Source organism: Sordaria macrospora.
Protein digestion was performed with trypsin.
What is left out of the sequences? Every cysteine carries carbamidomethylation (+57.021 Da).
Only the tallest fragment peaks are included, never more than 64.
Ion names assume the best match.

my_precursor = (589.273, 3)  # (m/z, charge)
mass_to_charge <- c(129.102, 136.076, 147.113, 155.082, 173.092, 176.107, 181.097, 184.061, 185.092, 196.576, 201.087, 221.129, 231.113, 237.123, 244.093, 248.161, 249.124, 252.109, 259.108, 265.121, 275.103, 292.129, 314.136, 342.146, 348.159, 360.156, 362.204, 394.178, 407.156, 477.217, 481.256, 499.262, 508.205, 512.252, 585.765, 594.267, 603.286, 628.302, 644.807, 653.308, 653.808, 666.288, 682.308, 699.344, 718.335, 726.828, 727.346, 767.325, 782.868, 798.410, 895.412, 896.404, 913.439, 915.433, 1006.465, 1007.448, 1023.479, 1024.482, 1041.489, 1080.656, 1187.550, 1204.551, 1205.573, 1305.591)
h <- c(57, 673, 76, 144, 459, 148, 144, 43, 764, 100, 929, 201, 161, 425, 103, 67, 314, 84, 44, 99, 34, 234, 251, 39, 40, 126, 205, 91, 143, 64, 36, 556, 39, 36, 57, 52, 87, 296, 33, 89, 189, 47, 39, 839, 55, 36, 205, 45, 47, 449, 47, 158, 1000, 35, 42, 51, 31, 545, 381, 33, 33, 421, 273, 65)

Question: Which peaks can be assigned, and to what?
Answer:
- y1, 147.113
- y2, 248.161
- y3, 362.204
- y4, 499.262
- y5, 628.302
- y6, 699.344
- y7, 798.410
- y8, 913.439
- y9, 1041.489
- y10, 1204.551
- y11^2, 653.308
- b2, 185.092
- b3, 314.136
- y1-H2O, 129.102
- y3-NH3^2, 173.092
- y4-H2O, 481.256
- y8-NH3, 896.404
- y9-H2O, 1023.479
- y9-H2O^2, 512.252
- y10-NH3^2, 594.267
- y12-NH3^2, 718.335
- int AE, 201.087
- int FT-CO, 221.129
- int FT-H2O, 231.113
- int TY-CO, 237.123
- int QD, 244.093
- int FT, 249.124
- int HN, 252.109
- int TY, 265.121
- int YQ, 292.129
- int YQD, 407.156
- int TYQD, 508.205
- Imm-Y, 136.076

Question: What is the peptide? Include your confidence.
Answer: [+42.0106]-AAEFTYQDVAEHNTK [99%]